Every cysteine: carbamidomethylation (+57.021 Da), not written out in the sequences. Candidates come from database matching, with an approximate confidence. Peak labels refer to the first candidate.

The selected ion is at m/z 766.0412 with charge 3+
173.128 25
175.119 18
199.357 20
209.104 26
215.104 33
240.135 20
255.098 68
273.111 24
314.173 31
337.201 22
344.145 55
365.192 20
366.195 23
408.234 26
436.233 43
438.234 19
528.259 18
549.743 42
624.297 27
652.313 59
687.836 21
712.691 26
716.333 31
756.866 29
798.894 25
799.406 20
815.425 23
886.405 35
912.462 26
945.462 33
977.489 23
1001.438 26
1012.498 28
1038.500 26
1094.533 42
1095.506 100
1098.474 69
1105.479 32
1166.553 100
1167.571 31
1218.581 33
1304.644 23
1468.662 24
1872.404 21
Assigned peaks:
255.098 → b2-H2O
273.111 → b2
344.145 → b3
549.743 → y9²⁺
624.297 → y5
798.894 → y13²⁺
886.405 → y7
912.462 → y15²⁺
945.462 → b16-NH3²⁺
1001.438 → y8
1012.498 → y17²⁺
1098.474 → y9
Shortlist:
  (ac)-TEAENIKIEKPDFDAYNEK - 90%
Calculated mass: 2295.0907 Da | Error: +4.8 ppm | Matched intensity: 31% | Backbone bonds with an ion: 8 of 18 | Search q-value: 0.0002 | Observed mass: 2295.102 Da | Order not shown by the fragments: T1-E2, N5-I6, K7-K10, F13-D14, A15-K19

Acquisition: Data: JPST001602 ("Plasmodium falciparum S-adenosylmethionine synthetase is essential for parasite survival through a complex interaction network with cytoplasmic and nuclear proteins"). The proteins were cleaved with trypsin. Fragmentation: HCD.